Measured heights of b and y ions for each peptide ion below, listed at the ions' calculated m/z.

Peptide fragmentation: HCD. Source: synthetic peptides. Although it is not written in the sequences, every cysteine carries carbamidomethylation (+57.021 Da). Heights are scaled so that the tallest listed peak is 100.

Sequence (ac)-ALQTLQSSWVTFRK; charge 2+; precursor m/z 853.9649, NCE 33
1010.542 / 100 y8+
551.330 / 87 y4+
1138.600 / 87 y9+
227.139 / 73 b2+
456.245 / 63 b4+
1352.732 / 59 y11+
1251.684 / 54 y10+
355.198 / 45 b3+
923.510 / 40 y7+
836.478 / 35 y6+
650.398 / 25 y5+
303.214 / 14 y2+
569.329 / 13 b5+
450.282 / 11 y3+
1480.791 / 11 y12+
676.870 / 9 y11++
740.899 / 8 y12++
797.441 / 8 y13++
626.346 / 7 y10++
147.113 / 6 y1+
784.420 / 6 b7+

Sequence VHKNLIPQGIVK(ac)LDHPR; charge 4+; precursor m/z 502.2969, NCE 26
651.370 / 100 y11++
434.582 / 65 y11+++
353.224 / 28 b6++
538.814 / 17 y9++
705.441 / 15 b6+
592.357 / 11 b5+
409.231 / 9 y3+
602.844 / 7 y10++
807.447 / 7 y6+
1076.621 / 7 y9+
272.172 / 6 y2+
906.516 / 6 y7+
637.342 / 5 y5+
237.135 / 4 b2+
296.682 / 4 b5++
453.761 / 4 y7++
524.258 / 4 y4+
590.684 / 3 y15+++
205.119 / 2 y3++
198.124 / 1 b5+++
479.272 / 1 b4+
600.367 / 1 b11++

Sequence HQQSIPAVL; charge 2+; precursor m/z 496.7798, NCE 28
762.389 / 100 b7+
594.299 / 68 b5+
132.102 / 27 y1+
346.180 / 27 b6++
399.260 / 21 y4+
861.458 / 21 b8+
231.170 / 19 y2+
266.125 / 8 b2+
381.698 / 8 b7++
481.215 / 8 b4+
297.653 / 7 b5++
394.183 / 5 b3+
431.233 / 3 b8++
241.111 / 1 b4++
691.352 / 1 b6+

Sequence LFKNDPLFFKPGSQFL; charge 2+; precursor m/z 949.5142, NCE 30
648.335 / 100 y6+
1280.704 / 84 y11+
618.325 / 75 b5+
776.430 / 50 y7+
819.438 / 45 y14++
503.298 / 23 b4+
1070.567 / 23 y9+
1509.774 / 22 y13+
923.499 / 21 y8+
279.170 / 19 y2+
828.461 / 16 b7+
975.530 / 16 b8+
892.972 / 15 y15++
1122.598 / 15 b9+
1183.651 / 15 y10+
1395.731 / 15 y12+
810.433 / 13 b14++
1250.693 / 13 b10+
132.102 / 11 y1+
261.160 / 11 b2+
715.377 / 11 b6+

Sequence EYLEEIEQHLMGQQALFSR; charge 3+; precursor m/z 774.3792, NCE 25
958.470 / 100 y16++
893.949 / 96 y15++
829.428 / 78 y14++
1015.012 / 76 y17++
772.886 / 61 y13++
906.479 / 44 y8+
293.113 / 41 b2+
721.399 / 23 y6+
1037.520 / 22 y9+
593.341 / 20 y5+
409.219 / 17 y3+
522.303 / 15 y4+
1150.604 / 14 y10+
708.364 / 11 y12++
406.197 / 7 b3+
425.233 / 6 y7++
644.335 / 6 y11++
664.282 / 6 b5+
535.240 / 5 b4+
586.267 / 5 b9++
262.151 / 4 y2+

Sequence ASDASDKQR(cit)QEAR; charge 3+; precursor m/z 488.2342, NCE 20
652.813 / 100 y11++
559.781 / 48 y9++
595.300 / 33 y10++
159.076 / 28 b2+
696.329 / 26 y12++
274.103 / 14 b3+
516.265 / 11 y8++
644.792 / 10 b12++
345.140 / 8 b4+
503.257 / 6 y4+
480.723 / 4 b9++
246.156 / 3 y2+
375.199 / 3 y3+
458.752 / 3 y7++

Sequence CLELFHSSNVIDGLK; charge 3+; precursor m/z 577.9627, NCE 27
729.883 / 100 y13++
665.362 / 23 y12++
535.285 / 21 y10++
786.425 / 21 y14++
608.820 / 20 y11++
932.505 / 20 y9+
274.122 / 15 b2+
317.218 / 10 y3+
147.113 / 8 y1+
403.165 / 7 b3+
545.329 / 7 y5+
400.692 / 6 b6++
432.245 / 6 y4+
845.473 / 6 y8+
516.249 / 2 b4+
544.745 / 2 b9++
663.317 / 2 b5+
758.441 / 2 y7+
1069.564 / 2 y10+
1187.551 / 2 b10+
444.208 / 1 b7++